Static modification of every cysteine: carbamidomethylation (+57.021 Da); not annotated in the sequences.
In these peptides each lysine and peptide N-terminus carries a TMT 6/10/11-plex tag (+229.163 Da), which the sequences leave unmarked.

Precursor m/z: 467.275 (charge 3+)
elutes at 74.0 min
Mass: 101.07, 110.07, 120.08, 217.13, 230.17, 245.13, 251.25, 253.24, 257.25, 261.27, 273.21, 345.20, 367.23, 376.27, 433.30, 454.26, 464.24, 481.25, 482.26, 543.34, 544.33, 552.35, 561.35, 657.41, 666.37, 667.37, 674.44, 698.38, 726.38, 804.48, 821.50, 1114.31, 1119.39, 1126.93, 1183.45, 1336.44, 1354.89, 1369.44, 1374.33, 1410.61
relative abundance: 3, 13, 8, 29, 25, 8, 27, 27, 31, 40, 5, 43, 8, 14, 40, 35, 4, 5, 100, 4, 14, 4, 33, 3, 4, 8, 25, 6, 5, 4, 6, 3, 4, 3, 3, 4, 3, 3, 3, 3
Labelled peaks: y1 +K = 376.27; y2 +G = 433.30; y3 +Q = 561.35; y4 +L = 674.44; y5 +F = 821.50; b1 +D = 345.20; b2 +H = 482.26; b4 +PF = 726.38; y3-H2O = 543.34; y3-NH3 = 544.33; y4-NH3 = 657.41; y5-NH3 = 804.48; b2-H2O = 464.24; a2 = 454.26; internal-PF-CO = 217.13; internal-PF = 245.13; Q immonium = 101.07; H immonium = 110.07; F immonium = 120.08; intact tag = 230.17
Proposed peptides:
- DHPFLQGK	0.99
Modified residues: only the fixed ones
Calculated monoisotopic mass: 1398.8025 Da
From protein: NAD(P)H oxidase (H2O2-forming) (MGAL_10B090349, A0A8B6GX76)
Observed mass: 1398.803 Da
Residues the ladder does not order: none

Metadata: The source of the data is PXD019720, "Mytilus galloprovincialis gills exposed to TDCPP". The sample was prepared from Mytilus galloprovincialis. Recorded for this sample: run type: fraction series; material: gills; mixed conditions: control, solvent control (acetone) and TDCPP 10 µg/L at 7 and 28 days; extract: high pH reversed-phase peptide fraction; fraction: fraction 5. Peptides were produced with trypsin as the protease. The instrument was LTQ Orbitrap Elite.